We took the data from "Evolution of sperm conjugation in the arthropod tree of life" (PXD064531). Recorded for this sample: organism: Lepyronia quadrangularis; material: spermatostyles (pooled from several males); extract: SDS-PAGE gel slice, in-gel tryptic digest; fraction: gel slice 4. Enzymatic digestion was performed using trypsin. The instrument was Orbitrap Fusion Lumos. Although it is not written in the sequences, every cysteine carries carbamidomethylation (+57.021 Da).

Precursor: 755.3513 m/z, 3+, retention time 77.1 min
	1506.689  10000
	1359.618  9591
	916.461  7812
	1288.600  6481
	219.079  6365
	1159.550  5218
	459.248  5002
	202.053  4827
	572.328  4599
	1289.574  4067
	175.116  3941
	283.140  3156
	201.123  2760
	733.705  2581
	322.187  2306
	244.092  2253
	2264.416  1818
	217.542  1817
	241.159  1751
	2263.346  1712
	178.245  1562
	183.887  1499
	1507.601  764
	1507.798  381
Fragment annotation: 175.116: y1 | 201.123: LS internal | 219.079: b2 | 244.092: EN internal | 283.140: PGQ internal | 322.187: y2 | 459.248: y3 | 572.328: y4 | 916.461: y7 | 1159.550: y9 | 1288.600: y10 | 1359.618: y11 | 1506.689: y12
Interpretation: AM(ox)LSGPGQFAENETNEIHFR (prob. 99%)
Formula: C97H146N28O33S
Residues the ladder does not order: A1-M2, L3-Q8, N12-E13, T14-E16